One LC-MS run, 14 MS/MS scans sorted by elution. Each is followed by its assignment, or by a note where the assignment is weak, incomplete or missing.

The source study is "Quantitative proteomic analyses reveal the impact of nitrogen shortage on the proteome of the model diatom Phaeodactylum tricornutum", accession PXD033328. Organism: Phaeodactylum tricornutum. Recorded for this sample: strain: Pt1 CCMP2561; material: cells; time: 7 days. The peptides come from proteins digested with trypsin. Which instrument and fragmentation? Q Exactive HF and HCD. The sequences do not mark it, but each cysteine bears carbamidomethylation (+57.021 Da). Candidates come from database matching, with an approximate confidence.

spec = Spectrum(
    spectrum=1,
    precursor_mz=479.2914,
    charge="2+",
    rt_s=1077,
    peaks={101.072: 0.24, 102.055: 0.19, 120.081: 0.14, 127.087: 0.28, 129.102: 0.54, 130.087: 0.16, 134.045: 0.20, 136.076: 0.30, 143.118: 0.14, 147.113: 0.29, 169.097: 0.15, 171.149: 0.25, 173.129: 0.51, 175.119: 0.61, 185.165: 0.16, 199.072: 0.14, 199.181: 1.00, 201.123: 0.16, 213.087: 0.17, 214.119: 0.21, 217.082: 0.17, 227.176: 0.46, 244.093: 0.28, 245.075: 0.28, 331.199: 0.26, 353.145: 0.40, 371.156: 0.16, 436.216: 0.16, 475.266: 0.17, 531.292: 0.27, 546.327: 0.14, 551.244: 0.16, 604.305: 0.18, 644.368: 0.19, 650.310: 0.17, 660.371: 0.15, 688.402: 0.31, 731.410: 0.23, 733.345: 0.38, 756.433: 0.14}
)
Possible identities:
#1 LLAAAEK(+43.01)AK: speculative, 30%
Precursor neutral mass: 956.568 Da
Peaks accounted for: imm. E (102.055), y1-H2O (129.102), y1-NH3 (130.087), y1 (147.113), a2 (199.181), y2-NH3 (201.123), internal AAA (214.119), b2 (227.176), y6 (660.371), y7 (731.410)

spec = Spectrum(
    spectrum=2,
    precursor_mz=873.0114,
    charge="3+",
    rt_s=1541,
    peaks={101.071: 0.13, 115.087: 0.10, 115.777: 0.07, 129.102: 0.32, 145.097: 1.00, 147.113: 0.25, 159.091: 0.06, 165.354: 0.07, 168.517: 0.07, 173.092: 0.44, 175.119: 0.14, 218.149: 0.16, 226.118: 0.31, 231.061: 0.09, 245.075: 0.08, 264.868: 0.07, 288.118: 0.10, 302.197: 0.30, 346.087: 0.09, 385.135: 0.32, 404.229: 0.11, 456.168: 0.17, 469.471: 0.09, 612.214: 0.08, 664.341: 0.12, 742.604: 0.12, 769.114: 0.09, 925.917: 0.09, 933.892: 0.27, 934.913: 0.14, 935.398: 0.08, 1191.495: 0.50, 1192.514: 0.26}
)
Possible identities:
#1 TADDDDDPQCQDGDKNCPYWAK picked at isotope +3: good, 90%
Cleavages seen: 7 of 21; Protein match: Procollagen-proline 4-dioxygenase (PHATRDRAFT_49523, B7GAW7); Precursor neutral mass: 2616.012 Da (M+3 peak); Residues whose order the peaks leave open: T1-A2, P8-C17, P18-Y19
Peaks accounted for: imm. Q (101.071), y1-H2O (129.102), a2 (145.097), y1 (147.113), imm. W (159.091), b2 (173.092), y2 (218.149), internal PQ (226.118), internal DD (231.061), b3 (288.118), internal DDD (346.087), b4-H2O (385.135), y3 (404.229), internal DDPQ (456.168), y5 (664.341), y15++ (933.892)

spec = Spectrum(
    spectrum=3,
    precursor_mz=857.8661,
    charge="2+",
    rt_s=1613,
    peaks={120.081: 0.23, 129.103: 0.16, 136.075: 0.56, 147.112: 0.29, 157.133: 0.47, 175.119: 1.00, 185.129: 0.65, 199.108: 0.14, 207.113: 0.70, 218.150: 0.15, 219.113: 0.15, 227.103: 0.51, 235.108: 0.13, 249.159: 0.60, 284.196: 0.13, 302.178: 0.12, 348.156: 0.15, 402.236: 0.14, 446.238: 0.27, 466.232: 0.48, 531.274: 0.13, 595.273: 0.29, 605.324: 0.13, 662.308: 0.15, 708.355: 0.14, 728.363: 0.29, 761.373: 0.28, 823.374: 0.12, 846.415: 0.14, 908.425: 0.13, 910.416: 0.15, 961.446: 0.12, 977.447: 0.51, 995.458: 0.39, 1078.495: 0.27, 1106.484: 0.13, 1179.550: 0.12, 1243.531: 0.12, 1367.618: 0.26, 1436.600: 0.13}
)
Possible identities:
#1 SFGGPENDSDIETM(+15.99)AK picked at isotope +1: good, 95%
Cleavages seen: 8 of 15; Protein match: Ribokinase (PTTT1_LOCUS53960, A0A8J9SY54); Precursor neutral mass: 1713.718 Da (M+1 peak); Residues whose order the peaks leave open: S1-F2, G3-D8, T13-M14
Peaks accounted for: imm. F (120.081), y1-H2O (129.103), y1 (147.112), a2 (207.113), y2 (218.150), b2 (235.108), y3-NH3 (348.156), y4-CH4SO (402.236), y4 (466.232), y5-CH4SO (531.274), y5 (595.273), y6 (708.355), y7 (823.374), y8-CH4SO (846.415), y8 (910.416), y9-CH4SO (961.446)

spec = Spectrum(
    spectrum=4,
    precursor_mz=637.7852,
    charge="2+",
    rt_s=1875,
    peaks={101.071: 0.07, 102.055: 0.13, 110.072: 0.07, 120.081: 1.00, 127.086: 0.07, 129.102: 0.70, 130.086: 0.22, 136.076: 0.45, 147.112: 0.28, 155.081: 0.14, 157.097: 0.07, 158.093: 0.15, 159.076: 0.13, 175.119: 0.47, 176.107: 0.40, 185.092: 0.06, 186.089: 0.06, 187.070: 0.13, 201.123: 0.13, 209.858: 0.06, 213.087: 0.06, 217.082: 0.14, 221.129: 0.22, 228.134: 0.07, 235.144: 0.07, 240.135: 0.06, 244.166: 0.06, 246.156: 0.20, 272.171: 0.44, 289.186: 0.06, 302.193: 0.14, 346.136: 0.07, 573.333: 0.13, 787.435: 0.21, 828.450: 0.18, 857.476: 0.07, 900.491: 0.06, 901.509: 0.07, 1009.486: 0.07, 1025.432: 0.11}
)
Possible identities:
#1 FTDEEFSEAAK picked at isotope +1: tentative, 60%
Precursor neutral mass: 1273.556 Da (M+1 peak)
Peaks accounted for: imm. E (102.055), imm. F (120.081), y1-H2O (129.102), y1-NH3 (130.086), y1 (147.112), y2-NH3 (201.123), a2 (221.129), y3 (289.186), b3-H2O (346.136), y9 (1025.432)

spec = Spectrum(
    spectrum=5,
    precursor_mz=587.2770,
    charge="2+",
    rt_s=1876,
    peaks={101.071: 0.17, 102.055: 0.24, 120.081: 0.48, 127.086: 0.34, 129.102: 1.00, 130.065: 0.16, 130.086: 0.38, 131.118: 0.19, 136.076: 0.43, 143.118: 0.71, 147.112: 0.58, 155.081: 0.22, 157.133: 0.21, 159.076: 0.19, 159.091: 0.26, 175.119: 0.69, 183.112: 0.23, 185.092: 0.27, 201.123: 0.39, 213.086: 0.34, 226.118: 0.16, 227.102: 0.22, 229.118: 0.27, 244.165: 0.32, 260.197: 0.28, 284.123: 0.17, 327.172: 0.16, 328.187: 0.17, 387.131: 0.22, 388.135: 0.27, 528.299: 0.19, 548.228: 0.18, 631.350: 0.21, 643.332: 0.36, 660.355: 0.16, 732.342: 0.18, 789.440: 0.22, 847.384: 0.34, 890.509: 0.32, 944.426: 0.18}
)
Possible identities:
#1 IDPDALEEDR picked at isotope +1: firm, 99%
Cleavages seen: 5 of 9; Protein match: fructose-bisphosphatase (PTTT1_LOCUS255, A0A8J9STW7); Precursor neutral mass: 1172.539 Da (M+1 peak); Residues whose order the peaks leave open: I1-D2, A5-L6, E7-D9
Peaks accounted for: imm. E (102.055), y1 (175.119), a2 (201.123), b2 (229.118), y4 (548.228), y6 (732.342), y7 (847.384), y8 (944.426)

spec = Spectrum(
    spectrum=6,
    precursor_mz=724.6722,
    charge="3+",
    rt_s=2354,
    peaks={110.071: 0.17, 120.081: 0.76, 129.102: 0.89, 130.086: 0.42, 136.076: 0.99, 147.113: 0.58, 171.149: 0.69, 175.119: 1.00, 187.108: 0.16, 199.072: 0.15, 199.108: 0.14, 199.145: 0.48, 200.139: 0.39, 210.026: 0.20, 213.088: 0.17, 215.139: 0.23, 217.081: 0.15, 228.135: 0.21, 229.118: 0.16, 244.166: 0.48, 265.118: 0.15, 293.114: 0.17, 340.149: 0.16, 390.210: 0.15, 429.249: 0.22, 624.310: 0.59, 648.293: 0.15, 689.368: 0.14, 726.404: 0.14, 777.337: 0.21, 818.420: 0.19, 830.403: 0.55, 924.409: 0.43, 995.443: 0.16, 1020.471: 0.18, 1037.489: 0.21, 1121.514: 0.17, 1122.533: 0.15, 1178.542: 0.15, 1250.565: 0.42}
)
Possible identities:
#1 IRDTM(+15.99)NTLNTAFEEDTQR picked at isotope +1: good, 90%
Cleavages seen: 5 of 17; Protein match: Uncharacterized protein (PHATRDRAFT_33928, B7FU92); Precursor neutral mass: 2170.995 Da (M+1 peak); Residues whose order the peaks leave open: I1-T10, E14-Q17
Peaks accounted for: imm. F (120.081), y1 (175.119), b11++ (624.310), y5 (648.293), y6 (777.337), y7 (924.409), y8 (995.443), y17-H2O++ (1020.471)

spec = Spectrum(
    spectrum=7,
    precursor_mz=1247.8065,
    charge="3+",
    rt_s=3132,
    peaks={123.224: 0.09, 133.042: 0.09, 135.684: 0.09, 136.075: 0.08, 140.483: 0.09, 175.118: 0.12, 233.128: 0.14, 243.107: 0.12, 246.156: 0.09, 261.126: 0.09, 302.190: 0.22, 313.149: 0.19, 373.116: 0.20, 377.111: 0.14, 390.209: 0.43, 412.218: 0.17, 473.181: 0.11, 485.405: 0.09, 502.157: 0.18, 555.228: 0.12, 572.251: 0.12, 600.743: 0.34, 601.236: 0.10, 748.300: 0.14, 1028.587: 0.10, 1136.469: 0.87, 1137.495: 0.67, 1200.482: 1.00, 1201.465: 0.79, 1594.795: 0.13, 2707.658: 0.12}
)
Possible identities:
#1 CDTPCDESWCTESGGQVCPTNVPYQCM(+15.99)DGSAR picked at isotope +1: tentative, 40%
#2 CDTPCDESWCTESGGQVCPTN(+0.98)VPYQCM(+15.99)DGSAR: speculative, 15%
Either deamidation, or the instrument picked a heavier isotope.
Precursor neutral mass: 3740.398 Da (M+1 peak)
Peaks accounted for (top candidate): a1 (133.042), imm. Y (136.075), y1 (175.118), internal GGQ (243.107), y2 (246.156), internal PTN (313.149), internal PCD (373.116), b3 (377.111), y4 (390.209), internal PTNV (412.218), internal CPTN (473.181), internal PCDE (502.157), y10++ (600.743), y7-CH4SO (748.300), y10 (1200.482)

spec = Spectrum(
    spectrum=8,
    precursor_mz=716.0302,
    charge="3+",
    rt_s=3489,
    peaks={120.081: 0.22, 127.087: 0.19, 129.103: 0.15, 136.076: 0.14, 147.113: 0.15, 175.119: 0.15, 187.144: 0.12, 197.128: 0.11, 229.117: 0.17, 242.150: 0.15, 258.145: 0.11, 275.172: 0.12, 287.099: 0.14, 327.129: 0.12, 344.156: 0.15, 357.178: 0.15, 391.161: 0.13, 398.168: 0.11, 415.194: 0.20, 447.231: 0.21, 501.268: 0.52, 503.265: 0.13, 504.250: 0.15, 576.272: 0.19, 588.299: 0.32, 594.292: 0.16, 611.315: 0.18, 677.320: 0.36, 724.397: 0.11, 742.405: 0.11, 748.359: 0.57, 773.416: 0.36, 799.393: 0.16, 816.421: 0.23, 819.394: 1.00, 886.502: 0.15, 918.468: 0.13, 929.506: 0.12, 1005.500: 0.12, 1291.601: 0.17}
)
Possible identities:
#1 DK(+43.01)GAITIIGGGDSVAATEQSGR: good, 85%
#2 (+43.01)-DKGAITIIGGGDSVAATEQSGR: speculative, 5%
Same sequence; the site is what is uncertain.
Precursor error: +1.2 ppm; Cleavages seen: 12 of 21; Protein match: Phosphoglycerate kinase (PGK1, Q9M7P7); Precursor neutral mass: 2145.069 Da; Residues whose order the peaks leave open: D1-G3, I5-I7, G9-D12, Q19-G21
Peaks accounted for (top candidate): y1 (175.119), internal GAI (242.150), internal SVA (258.145), internal GGGD (287.099), b3-NH3 (327.129), b3 (344.156), b4-NH3 (398.168), b4 (415.194), y4 (447.231), y5 (576.272), b6-H2O (611.315), y6 (677.320), b7-H2O (724.397), b7 (742.405), y7 (748.359), y8 (819.394), y9 (918.468), y10 (1005.500), y14 (1291.601)

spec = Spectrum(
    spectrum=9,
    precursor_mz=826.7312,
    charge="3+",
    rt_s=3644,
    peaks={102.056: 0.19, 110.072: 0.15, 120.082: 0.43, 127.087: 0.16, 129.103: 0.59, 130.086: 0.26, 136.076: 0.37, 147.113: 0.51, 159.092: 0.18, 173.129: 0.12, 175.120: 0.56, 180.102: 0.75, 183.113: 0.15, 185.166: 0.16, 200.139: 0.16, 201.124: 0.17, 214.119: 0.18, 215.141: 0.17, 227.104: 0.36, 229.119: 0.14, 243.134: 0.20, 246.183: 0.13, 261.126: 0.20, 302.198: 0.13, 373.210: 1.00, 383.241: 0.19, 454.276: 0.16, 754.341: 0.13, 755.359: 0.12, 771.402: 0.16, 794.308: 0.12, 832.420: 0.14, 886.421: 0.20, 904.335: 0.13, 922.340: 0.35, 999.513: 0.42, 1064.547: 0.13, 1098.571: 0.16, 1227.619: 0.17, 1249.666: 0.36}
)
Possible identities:
#1 IM(+15.99)SDDGSAEVNIEVIDSTEAHVK picked at isotope +3: good, 95%
Cleavages seen: 11 of 22; Protein match: UDP-Glucose-Pyrophosphorylase/Phosphoglucomutase (UGP/PGM, B7GE51); Precursor neutral mass: 2477.172 Da (M+3 peak); Residues whose order the peaks leave open: I1-M2, S3-E9, V10-I12, S17-E19
Peaks accounted for: imm. E (102.056), imm. H (110.072), y1-H2O (129.103), y1-NH3 (130.086), y1 (147.113), y2 (246.183), b2 (261.126), y3 (383.241), y4 (454.276), y7 (771.402), y8 (886.421), b9-H2O (904.335), b9 (922.340), y9 (999.513), y10 (1098.571), y11 (1227.619)

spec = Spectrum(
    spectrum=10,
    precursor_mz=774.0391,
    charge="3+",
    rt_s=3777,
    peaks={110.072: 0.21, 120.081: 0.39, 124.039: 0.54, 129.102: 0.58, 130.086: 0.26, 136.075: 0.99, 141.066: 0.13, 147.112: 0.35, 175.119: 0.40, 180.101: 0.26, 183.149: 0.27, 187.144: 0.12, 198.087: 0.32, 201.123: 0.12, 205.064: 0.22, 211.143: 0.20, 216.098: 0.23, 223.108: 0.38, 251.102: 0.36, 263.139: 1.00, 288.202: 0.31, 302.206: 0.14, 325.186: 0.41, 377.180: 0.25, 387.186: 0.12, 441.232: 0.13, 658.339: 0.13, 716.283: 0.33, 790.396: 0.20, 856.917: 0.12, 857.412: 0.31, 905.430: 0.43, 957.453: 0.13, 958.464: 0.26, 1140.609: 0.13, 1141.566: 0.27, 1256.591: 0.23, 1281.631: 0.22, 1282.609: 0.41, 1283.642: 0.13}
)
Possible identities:
#1 GSAYDLSGPSKDHVDELMEIR picked at isotope +1: good, 90%
Cleavages seen: 7 of 20; Protein match: Ammonium transporter (PTTT1_LOCUS10125, A0A8J9X082); Precursor neutral mass: 2319.095 Da (M+1 peak); Residues whose order the peaks leave open: G1-A3, Y4-L6, S7-K11, H13-V14, D15-E19
Peaks accounted for: imm. H (110.072), imm. Y (136.075), y1 (175.119), b3-H2O (198.087), b3 (216.098), y2 (288.202), y15++ (856.917), y15++ M+1 (857.412), y7 (905.430), y9 (1141.566), y10 (1256.591)

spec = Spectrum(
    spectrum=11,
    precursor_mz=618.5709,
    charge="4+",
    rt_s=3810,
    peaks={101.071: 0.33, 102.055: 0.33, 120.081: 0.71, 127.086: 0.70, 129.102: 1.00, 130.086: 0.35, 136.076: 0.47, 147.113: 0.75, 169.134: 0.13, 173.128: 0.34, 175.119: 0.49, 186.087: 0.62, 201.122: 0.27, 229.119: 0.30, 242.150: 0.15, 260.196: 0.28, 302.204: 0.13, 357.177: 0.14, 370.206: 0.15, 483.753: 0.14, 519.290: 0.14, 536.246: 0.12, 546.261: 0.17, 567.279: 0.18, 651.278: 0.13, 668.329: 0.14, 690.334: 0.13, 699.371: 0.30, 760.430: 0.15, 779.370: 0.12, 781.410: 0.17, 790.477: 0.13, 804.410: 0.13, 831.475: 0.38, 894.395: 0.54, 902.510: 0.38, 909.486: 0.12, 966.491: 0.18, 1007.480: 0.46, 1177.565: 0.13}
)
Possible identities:
#1 VPSRPETLQGVEAVIDKDACASK picked at isotope +1: good, 90%
Cleavages seen: 6 of 22; Protein match: Carbamate kinase (PHATRDRAFT_24238, B7GEM7); Precursor neutral mass: 2470.254 Da (M+1 peak); Residues whose order the peaks leave open: V1-V14, A19-S22
Peaks accounted for: imm. Q (101.071), imm. E (102.055), y1-H2O (129.102), y1-NH3 (130.086), y1 (147.113), a2 (169.134), internal GVEA (357.177), y5 (536.246), y6 (651.278), y7 (779.370), y8 (894.395), y9 (1007.480)

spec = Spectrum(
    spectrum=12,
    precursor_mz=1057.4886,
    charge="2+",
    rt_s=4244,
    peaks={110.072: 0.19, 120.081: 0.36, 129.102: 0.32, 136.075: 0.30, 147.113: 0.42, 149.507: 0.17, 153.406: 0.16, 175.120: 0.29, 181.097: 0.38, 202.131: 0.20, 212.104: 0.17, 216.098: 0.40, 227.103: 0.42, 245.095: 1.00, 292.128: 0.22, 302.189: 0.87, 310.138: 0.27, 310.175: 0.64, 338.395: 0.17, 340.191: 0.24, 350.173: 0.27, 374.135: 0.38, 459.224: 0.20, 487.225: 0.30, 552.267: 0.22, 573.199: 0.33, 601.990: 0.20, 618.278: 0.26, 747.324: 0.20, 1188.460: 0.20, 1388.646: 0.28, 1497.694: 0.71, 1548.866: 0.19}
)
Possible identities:
#1 M(+15.99)PELEPACEDFGQAVIYK picked at isotope +1: good, 85%
Cleavages seen: 7 of 17; Protein match: Arsenite methyltransferase (PHATRDRAFT_39627, B7G968); Precursor neutral mass: 2112.963 Da (M+1 peak); Residues whose order the peaks leave open: M1-P2, P6-D10, F11-I16
Peaks accounted for: imm. F (120.081), y1-H2O (129.102), imm. Y (136.075), y1 (147.113), b2-CH4SO (181.097), b2 (245.095), b3-CH4SO (310.138), y2 (310.175), b3 (374.135), a4 (459.224), b4 (487.225), b5-CH4SO (552.267), internal PACED (573.199), b10 (1188.460), y13 (1497.694)

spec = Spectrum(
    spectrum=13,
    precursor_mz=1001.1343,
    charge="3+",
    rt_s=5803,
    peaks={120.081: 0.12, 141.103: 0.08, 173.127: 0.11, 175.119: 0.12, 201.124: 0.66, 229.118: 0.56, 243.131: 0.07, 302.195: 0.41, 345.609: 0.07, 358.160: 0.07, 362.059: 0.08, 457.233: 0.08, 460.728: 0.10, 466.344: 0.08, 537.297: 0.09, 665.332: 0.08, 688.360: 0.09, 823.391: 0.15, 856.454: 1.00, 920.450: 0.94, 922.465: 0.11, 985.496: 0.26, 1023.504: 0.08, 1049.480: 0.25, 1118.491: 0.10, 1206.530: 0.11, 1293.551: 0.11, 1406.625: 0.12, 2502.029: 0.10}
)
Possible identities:
#1 DLLDFESDRDSISIEDVEPASEIM(+15.99)TR picked at isotope +3: good, 90%
Cleavages seen: 10 of 25; Protein match: glutamate synthase (ferredoxin) (PHATRDRAFT_56605, B7FPU3); Precursor neutral mass: 3000.381 Da (M+3 peak); Residues whose order the peaks leave open: D1-L2, L3-D4, F5-D10, S13-V17, A20-S21, E22-T25
Peaks accounted for: imm. F (120.081), y1 (175.119), a2 (201.124), b2 (229.118), internal IED (358.160), b4 (457.233), y8++ (460.728), y5 (665.332), y6-CH4SO (688.360), y7 (823.391), y8-CH4SO (856.454), y8 (920.450), y9-CH4SO (985.496), y18-H2O++ (1023.504), y9 (1049.480), b10 (1206.530), b11 (1293.551), b12 (1406.625)

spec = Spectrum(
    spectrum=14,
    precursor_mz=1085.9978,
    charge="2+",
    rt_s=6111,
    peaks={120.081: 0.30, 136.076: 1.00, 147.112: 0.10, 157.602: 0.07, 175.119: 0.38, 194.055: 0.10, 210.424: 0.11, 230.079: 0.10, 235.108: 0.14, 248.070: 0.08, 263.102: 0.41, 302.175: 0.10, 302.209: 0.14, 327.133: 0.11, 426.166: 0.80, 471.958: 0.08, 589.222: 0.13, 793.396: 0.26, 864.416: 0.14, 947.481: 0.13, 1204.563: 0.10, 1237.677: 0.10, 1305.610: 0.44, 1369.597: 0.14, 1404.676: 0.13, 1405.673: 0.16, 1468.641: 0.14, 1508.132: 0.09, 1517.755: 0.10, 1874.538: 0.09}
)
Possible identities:
#1 DFYYLVTEQM(+15.99)AGGELFDR picked at isotope +1: good, 90%
Cleavages seen: 7 of 17; Protein match: non-specific serine/threonine protein kinase (PTTT1_LOCUS46701, A0A8J9SF17); Precursor neutral mass: 2169.981 Da (M+1 peak); Residues whose order the peaks leave open: D1-F2, L5-V6, T7-M10, G12-D17
Peaks accounted for: imm. F (120.081), imm. Y (136.076), y1 (175.119), a2 (235.108), b2 (263.102), internal YY (327.133), b3 (426.166), b4 (589.222), y7 (793.396), y8 (864.416), y11-CH4SO (1204.563), y12-CH4SO (1305.610), y12 (1369.597), y13-CH4SO (1404.676), y13-CH4SO M+1 (1405.673), y14-CH4SO (1517.755)